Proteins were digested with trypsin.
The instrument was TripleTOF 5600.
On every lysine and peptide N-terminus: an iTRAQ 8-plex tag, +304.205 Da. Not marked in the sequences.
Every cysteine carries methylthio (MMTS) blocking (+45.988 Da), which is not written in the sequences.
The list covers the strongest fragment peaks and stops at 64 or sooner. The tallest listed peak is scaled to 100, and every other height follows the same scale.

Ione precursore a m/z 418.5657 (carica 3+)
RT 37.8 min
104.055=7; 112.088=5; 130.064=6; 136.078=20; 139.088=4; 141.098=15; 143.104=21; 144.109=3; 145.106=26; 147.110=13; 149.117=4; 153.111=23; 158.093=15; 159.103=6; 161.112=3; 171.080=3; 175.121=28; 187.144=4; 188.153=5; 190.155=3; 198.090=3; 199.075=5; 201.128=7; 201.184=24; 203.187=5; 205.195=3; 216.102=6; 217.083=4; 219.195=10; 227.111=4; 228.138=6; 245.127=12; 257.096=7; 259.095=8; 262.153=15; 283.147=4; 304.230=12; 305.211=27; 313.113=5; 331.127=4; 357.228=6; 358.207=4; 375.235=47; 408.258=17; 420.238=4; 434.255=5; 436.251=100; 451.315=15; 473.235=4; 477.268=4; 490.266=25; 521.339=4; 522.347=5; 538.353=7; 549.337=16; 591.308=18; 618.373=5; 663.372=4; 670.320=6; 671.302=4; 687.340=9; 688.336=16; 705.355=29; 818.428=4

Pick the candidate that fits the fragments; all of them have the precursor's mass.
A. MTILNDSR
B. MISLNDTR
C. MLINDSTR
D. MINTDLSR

Answer: D
The number of matched b and y ions is 4 for A, 5 for B, 5 for C and 10 for D.

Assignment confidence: 99%
Interpreted peaks:
175.121 → y1
262.153 → y2
375.235 → y3
490.266 → y4
591.308 → y5
705.355 → y6
818.428 → y7
436.251 → b1
549.337 → b2
663.372 → b3
158.093 → y1-17
245.127 → y2-17
357.228 → y3-18
358.207 → y3-17
473.235 → y4-17
687.340 → y6-18
688.336 → y6-17
408.258 → a1
521.339 → a2
217.083 → internal-TD
313.113 → internal-NTD-18
331.127 → internal-NTD
104.055 → imm(M)
112.088 → imm(R-17)
305.211 → cleaved tag